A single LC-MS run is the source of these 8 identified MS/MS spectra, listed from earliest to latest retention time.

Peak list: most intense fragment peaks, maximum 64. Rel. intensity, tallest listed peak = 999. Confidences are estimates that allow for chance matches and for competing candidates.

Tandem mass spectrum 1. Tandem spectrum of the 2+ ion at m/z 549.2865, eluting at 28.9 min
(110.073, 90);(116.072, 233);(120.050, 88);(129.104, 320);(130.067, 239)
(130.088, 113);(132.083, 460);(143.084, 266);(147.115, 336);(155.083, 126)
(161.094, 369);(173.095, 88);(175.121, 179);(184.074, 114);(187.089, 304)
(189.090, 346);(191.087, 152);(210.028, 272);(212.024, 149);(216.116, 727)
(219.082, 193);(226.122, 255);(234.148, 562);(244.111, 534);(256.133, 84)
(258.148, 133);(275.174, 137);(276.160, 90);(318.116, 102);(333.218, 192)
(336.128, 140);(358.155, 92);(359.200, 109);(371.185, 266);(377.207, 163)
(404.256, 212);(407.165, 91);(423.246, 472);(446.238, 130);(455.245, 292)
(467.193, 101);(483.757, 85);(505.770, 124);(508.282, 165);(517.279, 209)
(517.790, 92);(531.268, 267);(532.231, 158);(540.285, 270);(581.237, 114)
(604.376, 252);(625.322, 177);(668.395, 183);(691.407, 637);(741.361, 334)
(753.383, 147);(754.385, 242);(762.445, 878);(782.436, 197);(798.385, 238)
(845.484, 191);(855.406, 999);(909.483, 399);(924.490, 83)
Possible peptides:
1) STM[Oxidation]ASSLAVSK: 0.99
Molecular formula: C44H80N12O18S | Calculated monoisotopic mass: 1096.5434 Da | Share of listed intensity explained: 43% | Observed mass: 1096.558 Da | Residues the ladder does not order: none
Peak identities:
| m/z | ion |
|---|---|
| 762.445 | y8 |
| 691.407 | y7 |
| 234.148 | y2 |
| 423.246 | y9-CH4SO²⁺ |
| 909.483 | y9 |
| 161.094 | a2 |
| 189.090 | b2 |
| 147.115 | y1 |
| 129.104 | y1-H2O |
| 455.245 | y9²⁺ |
| 540.285 | p-H2O²⁺ |
| 604.376 | y6 |
| 404.256 | y4 |
| 333.218 | y3 |
| 845.484 | y9-CH4SO |
| 336.128 | b3 |
| 258.148 | int(AVS) |
| 446.238 | y9-H2O²⁺ |
| 505.770 | y10²⁺ |
| 581.237 | b6 |
| 130.088 | y1-NH3 |
| 359.200 | int(ASSL) |
| 318.116 | b3-H2O |
| 407.165 | b4 |

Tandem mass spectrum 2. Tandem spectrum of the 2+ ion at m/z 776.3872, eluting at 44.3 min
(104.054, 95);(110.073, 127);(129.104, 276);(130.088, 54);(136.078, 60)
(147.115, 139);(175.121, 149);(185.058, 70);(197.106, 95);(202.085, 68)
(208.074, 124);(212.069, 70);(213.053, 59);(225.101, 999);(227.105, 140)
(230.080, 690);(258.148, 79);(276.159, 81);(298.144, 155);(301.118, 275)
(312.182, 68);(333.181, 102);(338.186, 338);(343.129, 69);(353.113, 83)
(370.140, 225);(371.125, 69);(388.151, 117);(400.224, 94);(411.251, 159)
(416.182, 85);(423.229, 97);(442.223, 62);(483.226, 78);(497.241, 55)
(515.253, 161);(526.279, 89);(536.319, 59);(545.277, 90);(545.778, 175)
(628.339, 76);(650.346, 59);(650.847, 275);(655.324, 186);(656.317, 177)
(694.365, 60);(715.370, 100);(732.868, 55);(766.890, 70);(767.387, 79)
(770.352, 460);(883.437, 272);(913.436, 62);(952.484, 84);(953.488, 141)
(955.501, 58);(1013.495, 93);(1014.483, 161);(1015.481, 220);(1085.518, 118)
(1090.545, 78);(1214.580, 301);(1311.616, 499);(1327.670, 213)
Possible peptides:
1) SHLGSDYQQLFEK: 0.99
Molecular formula: C69H102N18O23 | Calculated monoisotopic mass: 1550.7365 Da | Share of listed intensity explained: 30% | Source protein: Tyrosine-protein phosphatase (KIJ12_08770, A0A9Q3SWT8) | Protein positions: 215-227 | Protein's organism: Leuconostoc gasicomitatum | Observed mass: 1550.760 Da | Residues the ladder does not order: G4-D6, Y7-Q9
Peak identities:
| m/z | ion |
|---|---|
| 225.101 | b2 |
| 338.186 | b3 |
| 1214.580 | y10 |
| 129.104 | y1-H2O |
| 1327.670 | y11 |
| 147.115 | y1 |
| 110.073 | immonium H |
| 423.229 | y3 |
| 197.106 | a2 |
| 276.159 | y2 |
| 258.148 | y2-H2O |
| 136.078 | immonium Y |
| 536.319 | y4 |
| 955.501 | y7 |
| 732.868 | y12²⁺ |
| 130.088 | y1-NH3 |

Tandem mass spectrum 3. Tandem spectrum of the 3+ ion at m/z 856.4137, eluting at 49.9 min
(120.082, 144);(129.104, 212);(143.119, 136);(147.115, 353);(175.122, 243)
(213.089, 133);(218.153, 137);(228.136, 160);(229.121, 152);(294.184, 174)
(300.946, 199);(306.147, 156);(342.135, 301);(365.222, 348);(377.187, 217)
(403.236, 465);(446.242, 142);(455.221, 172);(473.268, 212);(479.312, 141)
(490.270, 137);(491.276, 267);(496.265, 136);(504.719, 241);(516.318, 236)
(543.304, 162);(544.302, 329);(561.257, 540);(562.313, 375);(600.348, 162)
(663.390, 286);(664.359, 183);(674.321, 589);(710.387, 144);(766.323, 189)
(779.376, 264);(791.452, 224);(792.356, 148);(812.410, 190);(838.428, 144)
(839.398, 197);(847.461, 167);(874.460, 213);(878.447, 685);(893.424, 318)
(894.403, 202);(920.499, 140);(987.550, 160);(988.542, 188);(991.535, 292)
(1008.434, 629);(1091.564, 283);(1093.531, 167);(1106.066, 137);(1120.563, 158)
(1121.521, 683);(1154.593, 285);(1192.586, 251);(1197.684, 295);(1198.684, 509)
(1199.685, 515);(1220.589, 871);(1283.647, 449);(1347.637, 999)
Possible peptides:
1) AREYMDAGNLVPDEITNAM[Oxidation]VADR: 0.90
Molecular formula: C106H171N31O39S2 | Calculated monoisotopic mass: 2566.1792 Da | Share of listed intensity explained: 34% | Observed mass: 2566.219 Da | Residues the ladder does not order: A1-D6, A7-N9, P12-I15, T16-D22
Peak identities:
| m/z | ion |
|---|---|
| 1347.637 | y12 |
| 1220.589 | b11 |
| 1121.521 | b10 |
| 1008.434 | b9 |
| 674.321 | y12²⁺ |
| 561.257 | b10²⁺ |
| 893.424 | y8 |
| 342.135 | int(PDE) |
| 1192.586 | a11 |
| 175.122 | y1 |
| 504.719 | b9²⁺ |
| 766.323 | b6 |
| 455.221 | int(PDEI) |

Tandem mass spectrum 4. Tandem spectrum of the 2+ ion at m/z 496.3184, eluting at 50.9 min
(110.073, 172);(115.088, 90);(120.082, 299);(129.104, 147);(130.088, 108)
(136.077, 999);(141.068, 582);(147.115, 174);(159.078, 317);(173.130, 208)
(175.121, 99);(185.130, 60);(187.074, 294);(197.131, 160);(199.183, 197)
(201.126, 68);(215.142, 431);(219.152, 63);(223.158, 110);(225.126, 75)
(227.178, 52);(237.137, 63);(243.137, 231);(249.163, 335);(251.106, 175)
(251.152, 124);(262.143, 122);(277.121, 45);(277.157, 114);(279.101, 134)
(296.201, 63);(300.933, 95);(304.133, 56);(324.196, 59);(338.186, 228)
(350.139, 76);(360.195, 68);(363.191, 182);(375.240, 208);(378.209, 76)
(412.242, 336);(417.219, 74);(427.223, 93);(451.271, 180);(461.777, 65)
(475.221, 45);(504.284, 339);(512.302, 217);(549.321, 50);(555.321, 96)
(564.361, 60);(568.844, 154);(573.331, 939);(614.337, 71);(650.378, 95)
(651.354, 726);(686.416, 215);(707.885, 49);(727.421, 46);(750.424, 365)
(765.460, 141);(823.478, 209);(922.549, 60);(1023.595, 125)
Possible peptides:
1) LLTAYAVLK: 0.85
2) something else: 0.15
Molecular formula: C48H82N10O12 | Calculated monoisotopic mass: 990.6114 Da | Share of listed intensity explained: 16% | Observed mass: 990.622 Da | Residues the ladder does not order: T3-L8
Peak identities:
| m/z | ion |
|---|---|
| 136.077 | immonium Y |
| 199.183 | a2 |
| 147.115 | y1 |
| 129.104 | y1-H2O |
| 765.460 | y7 |
| 130.088 | y1-NH3 |
| 324.196 | y6-NH3²⁺ |
| 227.178 | b2 |

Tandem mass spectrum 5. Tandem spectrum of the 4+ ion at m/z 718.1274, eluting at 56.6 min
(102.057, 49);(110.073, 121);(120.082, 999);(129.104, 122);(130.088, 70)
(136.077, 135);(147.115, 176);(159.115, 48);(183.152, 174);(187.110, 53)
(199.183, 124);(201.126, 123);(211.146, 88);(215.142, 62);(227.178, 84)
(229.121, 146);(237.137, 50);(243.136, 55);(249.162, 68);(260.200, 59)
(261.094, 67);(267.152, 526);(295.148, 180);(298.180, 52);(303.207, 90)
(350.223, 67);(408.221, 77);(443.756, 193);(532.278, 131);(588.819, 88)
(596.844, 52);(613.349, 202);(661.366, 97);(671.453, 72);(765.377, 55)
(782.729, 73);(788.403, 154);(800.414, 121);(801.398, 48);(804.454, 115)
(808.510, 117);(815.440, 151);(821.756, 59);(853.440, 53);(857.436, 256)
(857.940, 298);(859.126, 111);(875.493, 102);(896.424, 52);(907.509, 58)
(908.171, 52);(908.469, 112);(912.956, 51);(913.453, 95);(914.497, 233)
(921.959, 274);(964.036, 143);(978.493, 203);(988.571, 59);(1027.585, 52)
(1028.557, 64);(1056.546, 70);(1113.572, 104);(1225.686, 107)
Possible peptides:
1) FFLVHNGVIENYDELRDTYLQGVK: 0.99
Molecular formula: C132H197N33O39 | Calculated monoisotopic mass: 2868.4446 Da | Share of listed intensity explained: 62% | Source protein: Glutamine--fructose-6-phosphate aminotransferase [isomerizing] (glmS, A0AB35G0H0) | Protein positions: 96-119 | Protein's organism: Leuconostoc gelidum | Observed mass: 2868.480 Da | Residues the ladder does not order: L3-V4, Y12-D13, L15-Q21, G22-V23
Peak identities:
| m/z | ion |
|---|---|
| 120.082 | immonium F |
| 267.152 | a2 |
| 857.940 | y14²⁺ 13C |
| 921.959 | y15²⁺ |
| 857.436 | y14²⁺ |
| 914.497 | b8 |
| 978.493 | y16²⁺ |
| 295.148 | b2 |
| 147.115 | y1 |
| 788.403 | y20³⁺ |
| 136.077 | immonium Y |
| 129.104 | y1-H2O |
| 800.414 | y13²⁺ |
| 110.073 | immonium H |
| 908.469 | b23³⁺ |
| 859.126 | y22³⁺ |
| 1113.572 | y19²⁺ |
| 661.366 | y11²⁺ |
| 913.453 | y15-NH3²⁺ |
| 303.207 | y3 |
| 408.221 | b7²⁺ |
| 130.088 | y1-NH3 |
| 1056.546 | y18²⁺ |
| 350.223 | int(LVH) |
| 215.142 | int(IE-CO) |
| 243.136 | int(IE) |
| 1027.585 | b9 |
| 596.844 | y10²⁺ |
| 912.956 | y15-H2O²⁺ |
| 237.137 | int(VH) |
| 102.057 | immonium E |

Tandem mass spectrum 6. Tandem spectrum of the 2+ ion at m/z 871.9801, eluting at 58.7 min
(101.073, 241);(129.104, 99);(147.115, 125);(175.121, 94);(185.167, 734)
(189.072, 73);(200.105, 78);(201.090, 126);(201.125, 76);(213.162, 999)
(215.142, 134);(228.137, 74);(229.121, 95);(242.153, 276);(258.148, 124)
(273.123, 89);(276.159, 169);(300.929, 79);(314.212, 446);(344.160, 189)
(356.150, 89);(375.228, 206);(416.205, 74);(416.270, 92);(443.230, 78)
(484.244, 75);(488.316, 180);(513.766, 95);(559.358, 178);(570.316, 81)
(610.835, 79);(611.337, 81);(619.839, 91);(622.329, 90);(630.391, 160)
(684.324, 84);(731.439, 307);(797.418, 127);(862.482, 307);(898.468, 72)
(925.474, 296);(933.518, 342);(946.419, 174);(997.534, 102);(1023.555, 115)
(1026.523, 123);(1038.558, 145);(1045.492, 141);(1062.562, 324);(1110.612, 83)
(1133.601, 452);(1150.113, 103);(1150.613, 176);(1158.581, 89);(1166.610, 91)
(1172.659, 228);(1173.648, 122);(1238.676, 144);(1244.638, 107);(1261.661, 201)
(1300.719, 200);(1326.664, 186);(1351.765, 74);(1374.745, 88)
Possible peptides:
1) GSQAVQGELMNLVLQR: 0.90
Molecular formula: C73H127N23O24S | Calculated monoisotopic mass: 1741.9145 Da | Share of listed intensity explained: 11% | Observed mass: 1741.946 Da | Residues the ladder does not order: G1-Q3, G7-V13, L14-Q15
Peak identities:
| m/z | ion |
|---|---|
| 101.073 | immonium Q |
| 1172.659 | y10 |
| 1300.719 | y11 |
| 344.160 | b4 |
| 175.121 | y1 |
| 416.270 | y3 |
| 273.123 | b3 |
| 443.230 | b5 |
Likely co-fragmented peptide: VLTPEEKAELQIQAEAMTAALVEK, charge 3, m/z 871.48; its peaks: y1 147.115, b2 213.162, y2 276.159, b3 314.212, y3 375.228, y4 488.316, y6 630.391, y7 731.439, y8 862.482, y9 933.518, b9 997.534, y10 1062.562, b10 1110.612, y11 1133.601, b11 1238.676, y12 1261.661, b12 1351.765, y13 1374.745

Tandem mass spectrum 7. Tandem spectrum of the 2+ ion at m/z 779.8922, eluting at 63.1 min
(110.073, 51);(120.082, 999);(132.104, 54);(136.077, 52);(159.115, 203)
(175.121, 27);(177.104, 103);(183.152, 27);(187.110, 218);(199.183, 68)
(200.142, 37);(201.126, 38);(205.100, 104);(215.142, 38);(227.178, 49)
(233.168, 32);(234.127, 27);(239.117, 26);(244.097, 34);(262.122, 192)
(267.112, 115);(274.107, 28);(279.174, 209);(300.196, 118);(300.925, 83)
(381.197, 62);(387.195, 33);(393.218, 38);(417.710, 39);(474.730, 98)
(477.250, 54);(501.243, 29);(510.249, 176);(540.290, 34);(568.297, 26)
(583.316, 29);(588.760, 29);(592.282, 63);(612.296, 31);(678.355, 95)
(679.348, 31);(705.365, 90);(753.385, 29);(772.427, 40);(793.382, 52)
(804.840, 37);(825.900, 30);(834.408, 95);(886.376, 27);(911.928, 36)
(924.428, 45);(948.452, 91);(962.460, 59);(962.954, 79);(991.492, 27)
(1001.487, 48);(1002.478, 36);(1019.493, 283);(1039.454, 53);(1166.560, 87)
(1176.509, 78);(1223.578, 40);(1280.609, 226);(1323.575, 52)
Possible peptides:
1) HEPIDLENAFGGFI: 0.99
Molecular formula: C72H103N17O22 | Calculated monoisotopic mass: 1557.7464 Da | Share of listed intensity explained: 63% | Source protein: NAD-dependent succinate-semialdehyde dehydrogenase (KIJ07_03395, A0ABS7V272) | Protein positions: 455-468 | Protein's organism: Leuconostoc gelidum | Observed mass: 1557.770 Da | Residues the ladder does not order: H1-E2, P3-I4
Peak identities:
| m/z | ion |
|---|---|
| 120.082 | immonium F |
| 1019.493 | b9 |
| 1280.609 | b12 |
| 279.174 | y2 |
| 262.122 | int(FGG) |
| 510.249 | b9²⁺ |
| 267.112 | b2 |
| 205.100 | int(FG) |
| 177.104 | int(FG-CO) |
| 474.730 | b8²⁺ |
| 834.408 | b7 |
| 948.452 | b8 |
| 705.365 | b6 |
| 1166.560 | b10 |
| 592.282 | b5 |
| 132.104 | y1 |
| 477.250 | b4 |
| 110.073 | immonium H |
| 1001.487 | b9-H2O |
| 1223.578 | b11 |
| 417.710 | b7²⁺ |
| 393.218 | y4 |
| 244.097 | int(EN) |
| 540.290 | y5 |
| 612.296 | b11²⁺ |
| 501.243 | b9-H2O²⁺ |
| 991.492 | a9 |
| 239.117 | a2 |

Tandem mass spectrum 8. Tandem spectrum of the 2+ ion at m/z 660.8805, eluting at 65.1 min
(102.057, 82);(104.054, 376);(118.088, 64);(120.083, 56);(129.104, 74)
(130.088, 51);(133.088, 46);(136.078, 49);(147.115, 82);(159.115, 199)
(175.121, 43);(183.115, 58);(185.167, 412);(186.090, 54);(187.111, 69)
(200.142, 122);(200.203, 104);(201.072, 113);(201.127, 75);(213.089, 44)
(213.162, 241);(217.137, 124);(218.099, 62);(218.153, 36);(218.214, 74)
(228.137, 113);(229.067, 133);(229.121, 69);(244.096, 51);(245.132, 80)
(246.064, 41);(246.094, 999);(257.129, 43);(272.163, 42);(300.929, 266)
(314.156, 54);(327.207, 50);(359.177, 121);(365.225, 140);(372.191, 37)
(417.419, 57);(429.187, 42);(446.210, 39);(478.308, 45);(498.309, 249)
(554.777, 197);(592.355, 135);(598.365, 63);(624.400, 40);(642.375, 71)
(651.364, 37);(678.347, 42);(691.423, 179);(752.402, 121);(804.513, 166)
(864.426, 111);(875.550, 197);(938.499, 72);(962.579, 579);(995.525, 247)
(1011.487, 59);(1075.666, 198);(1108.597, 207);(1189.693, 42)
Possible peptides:
1) MNISALVNIFAK: 0.99
Molecular formula: C60H101N15O16S | Calculated monoisotopic mass: 1319.7271 Da | Share of listed intensity explained: 59% | Source protein: Galactose-1-phosphate uridylyltransferase (galT, A0ABS7V252) | Protein positions: 1-12 | Protein's organism: Leuconostoc gelidum | Observed mass: 1319.746 Da | Residues the ladder does not order: M1-N2
Peak identities:
| m/z | ion |
|---|---|
| 246.094 | b2 |
| 962.579 | y9 |
| 185.167 | int(LV-CO) |
| 104.054 | immonium M |
| 213.162 | int(LV) |
| 1075.666 | y10 |
| 875.550 | y8 |
| 691.423 | y6 |
| 804.513 | y7 |
| 365.225 | y3 |
| 592.355 | y5 |
| 229.067 | b2-NH3 |
| 200.142 | y2-H2O |
| 359.177 | b3 |
| 228.137 | int(NI) |
| 147.115 | y1 |
| 201.127 | y2-NH3 |
| 129.104 | y1-H2O |
| 218.099 | a2 |
| 120.083 | immonium F |
| 130.088 | y1-NH3 |
| 327.207 | int(LVN) |
| 478.308 | y4 |
| 272.163 | int(ISA) |
| 429.187 | b4-NH3 |
| 446.210 | b4 |
| 218.153 | y2 |

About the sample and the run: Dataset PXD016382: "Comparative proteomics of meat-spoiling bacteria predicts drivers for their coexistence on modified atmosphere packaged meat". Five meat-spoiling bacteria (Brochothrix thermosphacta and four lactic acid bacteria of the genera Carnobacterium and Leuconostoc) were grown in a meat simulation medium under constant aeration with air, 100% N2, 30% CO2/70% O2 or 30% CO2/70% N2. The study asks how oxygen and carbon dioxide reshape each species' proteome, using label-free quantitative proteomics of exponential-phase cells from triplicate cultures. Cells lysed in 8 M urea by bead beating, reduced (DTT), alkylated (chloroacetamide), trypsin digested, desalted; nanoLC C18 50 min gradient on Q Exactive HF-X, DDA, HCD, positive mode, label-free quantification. Conditions of this sample: material: bacterial cells; medium: meat simulation medium; time: exponential growth phase. Proteolysis: trypsin. The fragmentation method was HCD, and the measurements were made on Q Exactive HF-X.